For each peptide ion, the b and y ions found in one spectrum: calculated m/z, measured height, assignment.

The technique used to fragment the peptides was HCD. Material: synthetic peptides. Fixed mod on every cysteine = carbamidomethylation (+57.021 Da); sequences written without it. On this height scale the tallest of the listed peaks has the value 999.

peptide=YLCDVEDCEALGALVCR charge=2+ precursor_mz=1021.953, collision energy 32
175.119	190	y1
277.155	130	b2
335.150	420	y2
434.218	350	y3
437.185	90	b3
547.302	130	y4
552.212	140	b4
675.361	759	y6
788.445	160	y7
859.482	420	y8
988.524	160	y9
1148.555	549	y10
1263.582	529	y11
1392.625	999	y12
1491.693	120	y13
1606.720	160	y14

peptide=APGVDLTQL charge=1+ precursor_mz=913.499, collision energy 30
169.097	170	b2
226.119	240	b3
260.160	220	y2
325.187	460	b4
361.208	200	y3
440.214	999	b5
553.298	699	b6
589.319	50	y5
654.346	480	b7
782.404	400	b8
842.462	320	y8

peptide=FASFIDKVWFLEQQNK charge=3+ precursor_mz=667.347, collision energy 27
147.113	60	y1
219.113	789	b2
261.156	130	y2
306.145	190	b3
323.661	10	y5 2+
380.203	80	y6 2+
389.214	80	y3
453.213	30	b4
453.738	60	y7 2+
517.273	190	y4
546.777	50	y8 2+
547.787	50	b9 2+
566.297	30	b5
621.321	40	b10 2+
646.315	440	y5
660.359	90	y10 2+
681.324	30	b6
717.872	190	y11 2+
742.385	30	b12 2+
759.400	400	y6
774.414	310	y12 2+
809.419	30	b7
847.949	210	y13 2+
891.465	999	y14 2+
906.468	310	y7
908.488	150	b8
926.983	240	y15 2+
1092.547	240	y8
1094.567	100	b9
1191.616	80	y9
1241.635	40	b10
1434.738	30	y11